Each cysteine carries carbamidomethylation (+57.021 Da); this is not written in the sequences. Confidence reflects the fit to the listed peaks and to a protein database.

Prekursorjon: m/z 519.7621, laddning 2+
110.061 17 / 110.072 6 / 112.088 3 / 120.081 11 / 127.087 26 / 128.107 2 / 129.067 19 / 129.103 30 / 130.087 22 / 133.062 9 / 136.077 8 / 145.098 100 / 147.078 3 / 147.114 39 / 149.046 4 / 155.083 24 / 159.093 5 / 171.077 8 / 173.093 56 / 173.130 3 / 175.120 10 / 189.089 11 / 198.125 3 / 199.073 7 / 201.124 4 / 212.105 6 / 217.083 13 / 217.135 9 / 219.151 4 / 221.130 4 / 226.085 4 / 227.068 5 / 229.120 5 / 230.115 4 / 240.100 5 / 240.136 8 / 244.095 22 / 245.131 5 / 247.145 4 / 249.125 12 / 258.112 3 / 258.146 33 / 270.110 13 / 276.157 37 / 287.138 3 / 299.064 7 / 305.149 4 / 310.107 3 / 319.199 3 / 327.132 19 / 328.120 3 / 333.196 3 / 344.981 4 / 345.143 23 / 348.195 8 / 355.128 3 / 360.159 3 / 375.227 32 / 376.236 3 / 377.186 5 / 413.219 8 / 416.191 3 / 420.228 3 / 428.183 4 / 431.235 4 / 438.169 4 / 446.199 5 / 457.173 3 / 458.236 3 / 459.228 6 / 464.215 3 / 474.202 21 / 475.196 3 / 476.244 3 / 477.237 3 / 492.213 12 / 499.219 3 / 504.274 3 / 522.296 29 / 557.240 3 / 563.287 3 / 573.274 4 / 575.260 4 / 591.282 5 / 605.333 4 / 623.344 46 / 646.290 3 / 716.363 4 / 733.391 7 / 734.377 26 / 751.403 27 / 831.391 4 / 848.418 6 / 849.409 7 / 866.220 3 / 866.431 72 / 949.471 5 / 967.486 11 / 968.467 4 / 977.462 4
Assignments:
120.081,immonium F
129.103,y_1-H2O+
130.087,y_1-NH3+
145.098,a_2+
147.114,y_1+
155.083,b_2-H2O+
173.093,b_2+
189.089,int. TD-CO
199.073,int. TD-H2O
201.124,int. VE-CO
212.105,int. QT-H2O
217.083,int. TD
219.151,int. FV-CO
221.130,int. TF-CO
229.120,int. VE
230.115,int. QT
244.095,int. DQ
247.145,int. FV
249.125,int. TF
258.146,y_2-H2O+
270.110,b_3-H2O+
276.157,y_2+
327.132,int. TDQ-H2O
345.143,int. TDQ
348.195,int. TFV
375.227,y_3+
377.186,int. QTF
477.237,int. TFVE
492.213,int. DQTF
499.219,b_5-H2O+
522.296,y_4+
605.333,y_5-H2O+
623.344,y_5+
646.290,b_6-H2O+
733.391,y_6-H2O+
734.377,y_6-NH3+
751.403,y_6+
848.418,y_7-H2O+
849.409,y_7-NH3+
866.431,y_7+
949.471,y_8-H2O+
967.486,y_8+
Peptide: ATDQTFVEK
Confidence: 0.99
PTMs: none
Molecular formula: C45H71N11O17
Calculated mass: 1037.5029 Da
Error: +6.5 ppm
Matched intensity: 72%
Bond coverage: 8 of 8
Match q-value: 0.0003
Order not shown by the fragments: none

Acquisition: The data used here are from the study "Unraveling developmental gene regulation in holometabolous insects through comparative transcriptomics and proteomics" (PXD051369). The biological material was derived from Bombyx mori. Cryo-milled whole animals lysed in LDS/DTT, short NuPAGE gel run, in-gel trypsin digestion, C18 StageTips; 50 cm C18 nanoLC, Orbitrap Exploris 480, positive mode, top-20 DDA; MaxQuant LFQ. Protein digestion was performed with trypsin. Mass spectrometer Orbitrap Exploris 480, fragmentation HCD.